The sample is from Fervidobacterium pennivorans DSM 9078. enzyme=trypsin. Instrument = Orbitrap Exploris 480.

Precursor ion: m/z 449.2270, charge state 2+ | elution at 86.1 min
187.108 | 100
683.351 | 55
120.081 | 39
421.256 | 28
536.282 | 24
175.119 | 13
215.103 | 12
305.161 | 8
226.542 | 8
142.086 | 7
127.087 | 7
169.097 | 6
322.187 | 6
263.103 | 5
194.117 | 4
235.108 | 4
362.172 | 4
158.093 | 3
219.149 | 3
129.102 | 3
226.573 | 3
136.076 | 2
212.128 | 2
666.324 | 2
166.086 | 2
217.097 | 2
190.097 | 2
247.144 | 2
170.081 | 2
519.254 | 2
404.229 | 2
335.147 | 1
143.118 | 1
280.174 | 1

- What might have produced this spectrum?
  {"DVFDVFR": 0.99}

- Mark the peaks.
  {"120.081": "imm F", "158.093": "y1-17", "175.119": "y1", "187.108": "a2", "215.103": "b2", "219.149": "int VF-28", "235.108": "int FD-28", "247.144": "int VF", "263.103": "int FD", "305.161": "y2-17", "322.187": "y2", "362.172": "b3", "404.229": "y3-17", "421.256": "y3", "519.254": "y4-17", "536.282": "y4", "666.324": "y5-17", "683.351": "y5"}

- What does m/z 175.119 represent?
  m/z 175.119 corresponds to y1, i.e. the last residue (R), charge 1+.

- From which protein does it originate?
  CRISPR system single-strand-specific deoxyribonuclease Cas10/Csm1 (subtype III-A) (Ferpe_1554, H9UDM8), residues 486 to 492.

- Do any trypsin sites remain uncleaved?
  Zero missed sites.

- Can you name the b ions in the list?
  b2 and b3.